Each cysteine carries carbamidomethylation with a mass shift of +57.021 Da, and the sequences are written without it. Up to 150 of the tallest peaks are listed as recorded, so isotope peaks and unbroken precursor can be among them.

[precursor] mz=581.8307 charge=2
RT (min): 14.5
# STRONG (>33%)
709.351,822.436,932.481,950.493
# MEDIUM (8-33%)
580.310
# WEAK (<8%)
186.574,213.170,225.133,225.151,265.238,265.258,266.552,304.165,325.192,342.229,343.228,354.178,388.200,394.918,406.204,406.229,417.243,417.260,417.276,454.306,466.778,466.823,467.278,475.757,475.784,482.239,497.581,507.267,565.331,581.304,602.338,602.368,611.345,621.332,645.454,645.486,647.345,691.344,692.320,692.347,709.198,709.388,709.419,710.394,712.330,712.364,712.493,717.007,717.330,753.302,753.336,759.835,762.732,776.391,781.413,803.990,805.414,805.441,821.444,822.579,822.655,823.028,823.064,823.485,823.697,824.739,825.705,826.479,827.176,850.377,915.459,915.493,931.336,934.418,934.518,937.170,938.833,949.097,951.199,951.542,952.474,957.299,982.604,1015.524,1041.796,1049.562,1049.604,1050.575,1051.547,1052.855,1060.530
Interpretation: LVQLEYIER (99%)
Mods: none; Calculated mass: 1161.6394 Da; Precursor error: +6.4 ppm
Fragment matches:
304.165 y2 +ER
417.243 y3 +I
709.351 y5 +EY
822.436 y6 +L
950.493 y7 +Q
1049.562 y8 +V
454.306 b4
691.344 y5-H2O
692.320 y5-NH3
805.414 y6-NH3
932.481 y7-H2O
565.331 b5-H2O

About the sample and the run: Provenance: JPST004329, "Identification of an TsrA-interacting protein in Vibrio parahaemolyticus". Conditions of this sample: organism: Vibrio parahaemolyticus; strain: RIMD2210633. Enzyme used for proteolysis: trypsin.